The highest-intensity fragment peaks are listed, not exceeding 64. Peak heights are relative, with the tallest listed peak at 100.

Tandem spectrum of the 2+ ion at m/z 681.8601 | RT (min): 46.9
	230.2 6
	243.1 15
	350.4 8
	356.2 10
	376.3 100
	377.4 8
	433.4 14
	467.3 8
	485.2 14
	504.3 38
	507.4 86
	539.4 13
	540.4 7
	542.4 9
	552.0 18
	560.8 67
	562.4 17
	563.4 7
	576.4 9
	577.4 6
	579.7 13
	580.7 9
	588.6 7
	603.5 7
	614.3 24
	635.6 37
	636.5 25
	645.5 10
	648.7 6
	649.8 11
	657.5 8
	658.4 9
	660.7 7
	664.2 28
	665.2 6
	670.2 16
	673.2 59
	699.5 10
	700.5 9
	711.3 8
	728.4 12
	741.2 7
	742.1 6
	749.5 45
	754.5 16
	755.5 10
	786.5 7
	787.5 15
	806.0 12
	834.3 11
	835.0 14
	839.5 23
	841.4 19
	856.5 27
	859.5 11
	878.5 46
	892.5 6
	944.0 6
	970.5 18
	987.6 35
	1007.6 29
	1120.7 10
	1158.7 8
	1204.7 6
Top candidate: LELEENQMK(tmt) (0.99)
Chemical formula: C55[13C]4H100N13[15N]O20S
Precursor mass error: -0.5 ppm
Intensity explained: 63%
Backbone bonds with an ion: 7 of 8
Protein match: ATP-binding cassette sub-family F member 2 (ABCF2, Q9UG63)
Position in protein: 318-326
Species: Homo sapiens
Precursor neutral mass: 1361.706 Da
Stretches of unproven order: L1-E2
Fragment ions:
b2: 243.1
b3: 356.2
y1: 376.3
y1 13C: 377.4
b4-H2O: 467.3
b4: 485.2
y6^2: 504.3
y2: 507.4
y7-H2O^2: 552.0
y7^2: 560.8
b5: 614.3
y3: 635.6
p-H2O^2: 673.2
b6-NH3: 711.3
b6: 728.4
y4: 749.5
b7-NH3: 839.5
b7: 856.5
y5: 878.5
b8-NH3: 970.5
b8: 987.6
y6: 1007.6
y7: 1120.7

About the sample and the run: Taxon: Homo sapiens. Sample details: run type: fraction series; strain: Jurkat; material: cells; health: T-cell acute lymphoblastic leukemia cell line; time: 4 hours; tmt channels: vehicle (DMSO) x3, ALV1 1 µM, ALV2 1 µM; fraction: 14. The digest was prepared with trypsin. The measurements used Orbitrap Fusion Lumos as the mass spectrometer and CID for fragmentation. Fragment tolerance: 0.5 m/z.